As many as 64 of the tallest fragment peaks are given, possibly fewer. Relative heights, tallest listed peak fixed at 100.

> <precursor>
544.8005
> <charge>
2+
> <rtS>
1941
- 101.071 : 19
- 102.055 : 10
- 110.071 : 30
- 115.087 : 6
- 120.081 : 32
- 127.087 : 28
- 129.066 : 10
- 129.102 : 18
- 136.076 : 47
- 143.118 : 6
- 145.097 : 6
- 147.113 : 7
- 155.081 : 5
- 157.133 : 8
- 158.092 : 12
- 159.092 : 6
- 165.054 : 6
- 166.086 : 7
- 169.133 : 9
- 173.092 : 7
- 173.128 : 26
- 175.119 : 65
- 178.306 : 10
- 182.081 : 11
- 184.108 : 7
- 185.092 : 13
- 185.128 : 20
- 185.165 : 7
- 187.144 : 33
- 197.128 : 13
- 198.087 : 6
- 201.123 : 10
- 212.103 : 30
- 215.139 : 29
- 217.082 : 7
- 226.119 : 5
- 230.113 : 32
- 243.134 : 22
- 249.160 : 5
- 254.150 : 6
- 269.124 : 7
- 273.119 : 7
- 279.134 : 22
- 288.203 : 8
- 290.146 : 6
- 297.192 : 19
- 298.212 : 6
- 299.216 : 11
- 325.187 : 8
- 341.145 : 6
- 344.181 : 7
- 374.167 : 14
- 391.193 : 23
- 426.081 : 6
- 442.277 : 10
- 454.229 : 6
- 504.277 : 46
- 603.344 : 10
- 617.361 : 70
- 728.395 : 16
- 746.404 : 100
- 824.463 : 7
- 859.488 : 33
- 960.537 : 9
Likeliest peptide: GATLEIITDR [99%]
Intensity explained: 59% | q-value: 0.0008 | Protein: Eukaryotic peptide chain release factor subunit 1 (O3P69_017239, A0AAW0TVK9) | Residues: 391-400 | Taxon: Scylla paramamosain | Precursor neutral mass: 1087.586 Da | Specificity: one end was not made by the enzyme | Order taken from the database: G1-A2
Peak annotations:
101.071  a_2
102.055  imm. E
129.066  b_2
145.097  int(AT-CO)
155.081  int(AT-H2O)
158.092  y_1-NH3
173.092  int(AT)
175.119  y_1
187.144  int(TL-CO)
197.128  int(TL-H2O)
212.103  b_3-H2O
215.139  int(TL)
217.082  int(TD)
230.113  b_3
243.134  int(LE)
273.119  y_2-NH3
290.146  y_2
325.187  b_4-H2O
344.181  int(TLE)
374.167  y_3-NH3
391.193  y_3
454.229  b_5-H2O
504.277  y_4
617.361  y_5
728.395  y_6-H2O
746.404  y_6
859.488  y_7
960.537  y_8

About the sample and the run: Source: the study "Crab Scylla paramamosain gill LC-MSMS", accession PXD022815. Material from Scylla paramamosain was analysed. Proteolysis: trypsin. MS/MS on Orbitrap Fusion Lumos, fragmentation by HCD.